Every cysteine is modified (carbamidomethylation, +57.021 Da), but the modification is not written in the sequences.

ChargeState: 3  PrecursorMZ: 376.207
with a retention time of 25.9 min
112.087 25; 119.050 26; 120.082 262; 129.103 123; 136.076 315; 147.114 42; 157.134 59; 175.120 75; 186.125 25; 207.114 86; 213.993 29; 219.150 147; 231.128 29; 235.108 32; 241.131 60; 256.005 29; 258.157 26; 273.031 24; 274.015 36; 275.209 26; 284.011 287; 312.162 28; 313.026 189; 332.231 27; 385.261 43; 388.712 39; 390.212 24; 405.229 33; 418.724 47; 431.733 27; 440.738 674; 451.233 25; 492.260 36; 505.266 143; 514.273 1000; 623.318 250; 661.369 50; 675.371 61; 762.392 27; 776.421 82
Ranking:
* VFTRPTYSR, confident
Modifications: none
Elemental formula: C51H79N15O14
Organism: Homo sapiens
Ions assigned: 175.12 is y1 +R, 623.32 is y5, 312.16 is y5^2, 390.21 is y6^2 +R, 440.74 is y7^2 +T, 514.27 is y8^2 +F, 762.39 is y6-NH3, 431.73 is y7-H2O^2, 505.27 is y8-H2O^2, 219.15 is a2, 258.16 is internal-TR, 405.23 is internal-FTR, 112.09 is R-NH3 immonium, 120.08 is F immonium, 136.08 is Y immonium

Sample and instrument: Sample source (organism): Homo sapiens. Fragmentation | HCD.